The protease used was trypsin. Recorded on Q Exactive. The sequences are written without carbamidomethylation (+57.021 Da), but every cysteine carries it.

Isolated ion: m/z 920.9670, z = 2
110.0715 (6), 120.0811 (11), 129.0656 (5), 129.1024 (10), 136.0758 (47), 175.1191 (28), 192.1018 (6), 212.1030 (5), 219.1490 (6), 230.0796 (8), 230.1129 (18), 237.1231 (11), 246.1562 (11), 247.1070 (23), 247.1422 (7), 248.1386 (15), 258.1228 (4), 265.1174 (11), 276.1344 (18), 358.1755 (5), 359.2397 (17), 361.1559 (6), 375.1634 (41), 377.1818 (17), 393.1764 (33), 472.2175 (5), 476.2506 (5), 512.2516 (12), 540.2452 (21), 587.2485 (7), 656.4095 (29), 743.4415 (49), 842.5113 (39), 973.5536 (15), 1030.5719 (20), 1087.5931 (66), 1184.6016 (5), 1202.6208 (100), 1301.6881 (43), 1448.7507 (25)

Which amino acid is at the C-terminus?
It is arginine (R).

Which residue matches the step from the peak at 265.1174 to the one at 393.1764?
The two peaks differ by 128.0590; this matches glutamine (Q), residue mass 128.0586.

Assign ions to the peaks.
175.1191 y1+ +R
246.1562 y2+ +A
359.2397 y3+ +L
656.4095 y6+ +PTV
743.4415 y7+ +S
842.5113 y8+ +V
973.5536 y9+ +M
1030.5719 y10+ +G
1087.5931 y11+ +G
1202.6208 y12+ +D
1301.6881 y13+ +V
1448.7507 y14+ +F
265.1174 b2+ +YT
393.1764 b3+ +Q
540.2452 b4+ +F
1184.6016 y12-H2O+
247.1070 b2-H2O+
375.1634 b3-H2O+
237.1231 a2+
512.2516 a4+
212.1030 internal-TQ-H2O
219.1490 internal-FV-CO
230.0796 internal-DGG
230.1129 internal-TQ
247.1422 internal-FV
248.1386 internal-QF-CO
276.1344 internal-QF
377.1818 internal-TQF
476.2506 internal-TQFV
120.0811 imm. F
136.0758 imm. Y

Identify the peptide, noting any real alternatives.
{"YTQFVDGGMVSPTVLAR": "confident, 99%"}

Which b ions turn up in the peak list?
b2, b3 and b4.

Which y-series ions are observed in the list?
y1, y2, y3, y6, y7, y8, y9, y10, y11, y12, y13 and y14.